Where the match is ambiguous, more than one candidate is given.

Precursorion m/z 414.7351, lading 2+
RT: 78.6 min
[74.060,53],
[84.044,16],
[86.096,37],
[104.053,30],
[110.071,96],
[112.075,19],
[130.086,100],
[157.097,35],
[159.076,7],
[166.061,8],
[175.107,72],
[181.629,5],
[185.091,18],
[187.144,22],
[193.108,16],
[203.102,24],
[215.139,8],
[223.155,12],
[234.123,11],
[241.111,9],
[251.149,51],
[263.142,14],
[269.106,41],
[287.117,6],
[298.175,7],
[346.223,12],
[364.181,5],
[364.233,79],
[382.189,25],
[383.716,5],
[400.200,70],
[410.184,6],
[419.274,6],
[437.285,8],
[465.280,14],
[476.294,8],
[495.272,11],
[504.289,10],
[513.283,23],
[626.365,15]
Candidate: TTLLHML (strong)
Mods: none
Theoretical neutral mass: 827.4575 Da
Error: -2.2 ppm
Intensity explained: 72%
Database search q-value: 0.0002
Neutral mass: 827.456 Da
Residues the ladder does not order: M6-L7
Explained peaks: 110.07 immonium H | 364.23 internal LLH | 175.11 a2 | 400.20 y3 | 74.06 a1 | 251.15 internal LH | 269.11 internal HM | 86.10 immonium L/I | 104.05 immonium M | 382.19 y3-H2O | 203.10 b2 | 513.28 y4 | 187.14 internal TL-CO | 185.09 b2-H2O | 626.37 y5 | 263.14 y2 | 465.28 internal TLLH | 223.16 internal LH-CO | 495.27 y4-H2O | 241.11 internal HM-CO | 215.14 internal TL | 298.18 b3-H2O

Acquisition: Material from Arabidopsis thaliana was analysed. Proteolysis was carried out with trypsin. The instrument in this experiment was Orbitrap Fusion; ions were fragmented by HCD.